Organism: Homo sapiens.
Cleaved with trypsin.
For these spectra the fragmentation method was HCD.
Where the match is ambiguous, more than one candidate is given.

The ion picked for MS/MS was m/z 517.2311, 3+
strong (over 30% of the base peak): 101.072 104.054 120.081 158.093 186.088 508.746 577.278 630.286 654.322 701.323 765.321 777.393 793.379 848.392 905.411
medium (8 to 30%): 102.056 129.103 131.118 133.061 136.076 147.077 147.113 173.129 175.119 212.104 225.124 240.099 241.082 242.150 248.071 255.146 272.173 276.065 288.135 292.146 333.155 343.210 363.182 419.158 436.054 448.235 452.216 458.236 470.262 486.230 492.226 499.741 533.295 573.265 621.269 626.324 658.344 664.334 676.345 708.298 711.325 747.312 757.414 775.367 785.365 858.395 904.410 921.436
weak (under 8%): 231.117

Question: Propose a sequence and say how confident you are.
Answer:
1. EREAPAMGSEEGMR (confidence 99%)

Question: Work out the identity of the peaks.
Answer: 102.056 a1, 104.054 immonium M, 158.093 y1-NH3, 175.119 y1, 292.146 b5^2+, 363.182 y3, 458.236 a4, 486.230 b4, 492.226 y4, 621.269 y5, 626.324 a6, 654.322 b6, 708.298 y6, 747.312 y7-H2O, 765.321 y7, 785.365 b7

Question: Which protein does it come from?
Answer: Mitotic deacetylase-associated SANT domain protein (MIDEAS, Q6PJG2), residues 422 to 435.

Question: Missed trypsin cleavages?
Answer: After R2; 1 in total.

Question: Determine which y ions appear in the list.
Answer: y1, y3, y4, y5, y6 and y7.

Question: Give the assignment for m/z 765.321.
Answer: m/z 765.321 represents y7, namely the last 7 residues (GSEEGMR), charge 1+.